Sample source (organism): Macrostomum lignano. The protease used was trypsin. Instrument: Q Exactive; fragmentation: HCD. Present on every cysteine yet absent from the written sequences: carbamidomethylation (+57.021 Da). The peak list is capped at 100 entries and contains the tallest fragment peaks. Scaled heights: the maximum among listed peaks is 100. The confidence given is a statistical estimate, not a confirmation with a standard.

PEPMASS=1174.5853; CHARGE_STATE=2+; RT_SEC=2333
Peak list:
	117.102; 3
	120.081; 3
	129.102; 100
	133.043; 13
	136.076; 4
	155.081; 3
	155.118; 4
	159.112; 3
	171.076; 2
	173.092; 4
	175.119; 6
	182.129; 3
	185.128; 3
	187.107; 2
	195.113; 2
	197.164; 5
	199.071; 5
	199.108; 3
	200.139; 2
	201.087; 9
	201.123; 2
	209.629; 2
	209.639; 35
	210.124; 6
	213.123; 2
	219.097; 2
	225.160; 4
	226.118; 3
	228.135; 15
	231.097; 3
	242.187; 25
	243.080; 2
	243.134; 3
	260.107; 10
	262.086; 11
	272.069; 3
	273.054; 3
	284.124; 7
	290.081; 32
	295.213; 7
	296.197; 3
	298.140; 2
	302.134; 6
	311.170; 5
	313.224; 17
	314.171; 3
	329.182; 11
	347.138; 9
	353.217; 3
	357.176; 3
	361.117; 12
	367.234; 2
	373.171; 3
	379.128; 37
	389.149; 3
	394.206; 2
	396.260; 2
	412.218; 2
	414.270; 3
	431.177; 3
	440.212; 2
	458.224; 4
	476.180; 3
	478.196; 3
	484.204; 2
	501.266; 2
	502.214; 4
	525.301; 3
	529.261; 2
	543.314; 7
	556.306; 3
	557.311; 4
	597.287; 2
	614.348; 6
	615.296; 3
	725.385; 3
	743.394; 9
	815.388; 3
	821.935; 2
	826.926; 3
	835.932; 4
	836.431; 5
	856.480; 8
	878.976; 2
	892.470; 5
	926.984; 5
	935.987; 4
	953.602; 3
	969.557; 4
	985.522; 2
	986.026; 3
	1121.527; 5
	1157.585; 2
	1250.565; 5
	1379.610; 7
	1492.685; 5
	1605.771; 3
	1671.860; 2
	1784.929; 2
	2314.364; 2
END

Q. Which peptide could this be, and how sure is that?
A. LKATEAELIEERDTALSVCEA
Conf.: 0.99

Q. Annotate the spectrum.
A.
mz,ion
379.128,y3+
242.187,b2+
313.224,b3+
133.043,imm(C(cam))
361.117,y3-H2O+
201.087,y2-H2O+
347.138,int(SVC)
743.394,b7+
856.480,b8+
295.213,b3-H2O+
543.314,b5+
284.124,int(ATE-H2O)
1379.610,y12+
302.134,int(ATE)
614.348,b6+
1250.565,y11+
1121.527,y10+
1492.685,y13+
836.431,b15++ 13C
926.984,b17-H2O++
892.470,b16++
935.987,b17++
835.932,b15++
969.557,b9+
225.160,b2-NH3+
525.301,b5-H2O+
373.171,int(ATEA)
476.180,int(SVCE)
986.026,b18++ 13C
314.171,int(AEL)
1605.771,y14+
389.149,int(VCE)
296.197,b3-NH3+
414.270,b4+
725.385,b7-H2O+
826.926,b15-H2O++
478.196,y4+
431.177,int(TEAE)
396.260,b4-H2O+
985.522,b18++
219.097,y2+